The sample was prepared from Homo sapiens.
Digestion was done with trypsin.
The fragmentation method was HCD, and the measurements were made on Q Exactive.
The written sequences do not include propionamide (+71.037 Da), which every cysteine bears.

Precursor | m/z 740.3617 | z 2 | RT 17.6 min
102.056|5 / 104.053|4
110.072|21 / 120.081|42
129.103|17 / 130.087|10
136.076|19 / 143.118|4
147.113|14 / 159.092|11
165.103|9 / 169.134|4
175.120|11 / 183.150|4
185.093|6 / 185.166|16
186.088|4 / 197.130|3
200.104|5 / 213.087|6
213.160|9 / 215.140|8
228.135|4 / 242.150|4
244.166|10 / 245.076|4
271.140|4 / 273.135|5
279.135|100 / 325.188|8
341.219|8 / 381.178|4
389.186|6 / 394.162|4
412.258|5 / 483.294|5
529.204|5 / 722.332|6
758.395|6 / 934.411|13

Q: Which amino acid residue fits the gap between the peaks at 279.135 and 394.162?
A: Between the peaks lies a gap of 115.027, matching aspartate (D), for which the residue mass is 115.027.

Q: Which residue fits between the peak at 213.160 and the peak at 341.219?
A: It works out to 128.059, which fits glutamine (Q) (residue mass 128.059).

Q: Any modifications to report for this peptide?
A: The answer is yes: oxidation on M7.

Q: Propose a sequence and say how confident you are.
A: LVQAAQM(ox)LQSDPY (99%)

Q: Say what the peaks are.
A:
mz,ion
104.053,imm. M
136.076,imm. Y
185.093,internal DP-CO
185.166,a2+
200.104,internal QA
213.087,internal DP
213.160,b2+
228.135,internal VQ
242.150,internal LQ
271.140,internal QAA
279.135,y2+
341.219,b3+
389.186,internal QM(ox)L
394.162,y3+
412.258,b4+
483.294,b5+
722.332,y6+
758.395,b7+

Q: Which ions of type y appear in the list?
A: y2, y3 and y6.

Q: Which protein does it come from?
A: Vinculin (VCL, P18206), residues 88 to 100.

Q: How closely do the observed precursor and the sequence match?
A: Using the theoretical m/z of 740.3610, one obtains an error of +0.9 ppm.

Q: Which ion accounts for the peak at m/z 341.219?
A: It is b3+ at m/z 341.219: the first 3 residues (LVQ), charge 1+.